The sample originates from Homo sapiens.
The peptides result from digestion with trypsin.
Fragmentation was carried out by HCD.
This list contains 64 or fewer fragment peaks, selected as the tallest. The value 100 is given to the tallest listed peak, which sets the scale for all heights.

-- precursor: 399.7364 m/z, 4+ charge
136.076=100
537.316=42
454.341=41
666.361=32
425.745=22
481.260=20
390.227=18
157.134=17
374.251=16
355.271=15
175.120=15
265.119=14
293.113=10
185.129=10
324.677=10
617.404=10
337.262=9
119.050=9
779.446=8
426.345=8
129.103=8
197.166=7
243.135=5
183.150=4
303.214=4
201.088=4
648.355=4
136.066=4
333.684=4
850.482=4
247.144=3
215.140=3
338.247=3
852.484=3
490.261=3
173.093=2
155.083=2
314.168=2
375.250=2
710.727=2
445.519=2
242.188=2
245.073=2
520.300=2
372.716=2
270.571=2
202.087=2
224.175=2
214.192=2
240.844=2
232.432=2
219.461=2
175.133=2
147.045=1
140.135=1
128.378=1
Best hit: KLLVYEALEYAKR
Reliability: 99%
Other candidates: -
Modifications: none
Theoretical neutral mass: 1594.9083 Da
Error: +5.1 ppm
Share of listed intensity explained: 87%
Backbone bonds with an ion: 11 of 12
Protein's organism: Homo sapiens
Annotation:
ion	m/z
imm Y	136.08
y4	537.32
b4	454.34
y5	666.36
y7^2	425.75
y8-18^2	481.26
y6^2	390.23
internal-AL-28	157.13
y3	374.25
b3	355.27
y1	175.12
internal-YE-28	265.12
internal-YE	293.11
internal-AL	185.13
y5-18^2	324.68
b5	617.40
b3-18	337.26
y6	779.45
a4	426.35
internal-LE	243.14
y2	303.21
internal-EA	201.09
y5-18	648.36
y5^2	333.68
y7	850.48
internal-LE-28	215.14
b3-17	338.25
y8^2	490.26
internal-EA-28	173.09
b2	242.19
b2-18	224.18
a2	214.19